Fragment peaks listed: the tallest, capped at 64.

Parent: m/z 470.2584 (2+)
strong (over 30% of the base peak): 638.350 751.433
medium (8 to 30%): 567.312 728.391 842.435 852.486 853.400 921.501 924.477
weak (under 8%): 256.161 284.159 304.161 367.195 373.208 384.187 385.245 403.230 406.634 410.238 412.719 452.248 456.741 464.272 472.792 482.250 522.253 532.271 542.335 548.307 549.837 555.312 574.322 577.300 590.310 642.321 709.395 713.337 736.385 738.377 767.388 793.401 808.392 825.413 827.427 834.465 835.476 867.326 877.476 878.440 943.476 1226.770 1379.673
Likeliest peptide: STLAK[Lactyl]YGK (75%); another sequence or form (25%)
Fragment matches: y3 +YGK = 367.195 | y4 +K[Lactyl] = 567.312 | y4²⁺ = 284.159 | y5 +A = 638.350 | y6 +L = 751.433 | y7 +T = 852.486 | b4 = 373.208 | b6 +K[Lactyl]Y = 736.385 | b7 +G = 793.401 | y7-H2O = 834.465 | b5-H2O = 555.312 | internal LAK[Lactyl] = 385.245 | internal LAK[Lactyl]Y = 548.307

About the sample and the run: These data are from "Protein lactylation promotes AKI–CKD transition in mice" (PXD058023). The sample material stems from Mus musculus. Experimental condition: material: kidney. The proteins underwent trypsin digestion. Instrument used: timsTOF Pro. These are deconvoluted peaks, so an ion of higher charge, the precursor included, can appear at its 1+ m/z.